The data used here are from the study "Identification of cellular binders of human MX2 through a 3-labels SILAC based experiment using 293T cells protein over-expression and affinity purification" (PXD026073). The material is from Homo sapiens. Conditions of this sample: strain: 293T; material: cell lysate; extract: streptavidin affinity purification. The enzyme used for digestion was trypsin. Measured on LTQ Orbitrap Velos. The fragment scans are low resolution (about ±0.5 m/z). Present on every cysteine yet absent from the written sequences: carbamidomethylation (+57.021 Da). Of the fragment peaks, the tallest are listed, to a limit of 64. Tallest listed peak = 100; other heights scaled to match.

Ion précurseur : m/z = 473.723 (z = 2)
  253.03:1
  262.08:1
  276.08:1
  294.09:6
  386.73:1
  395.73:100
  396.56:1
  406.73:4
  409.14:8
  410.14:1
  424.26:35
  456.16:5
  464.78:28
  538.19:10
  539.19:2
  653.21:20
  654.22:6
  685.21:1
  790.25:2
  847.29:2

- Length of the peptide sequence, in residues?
  Number of residues: 8.

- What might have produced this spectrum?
  GGFM(ox)EDLR(+6)
Conf.: almost certain
Other possibilities: none

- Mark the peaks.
  294.09,y2
409.14,y3 or b4
464.78,p-H2O++
538.19,y4 or b5
653.21,b6
654.22,b6 iso1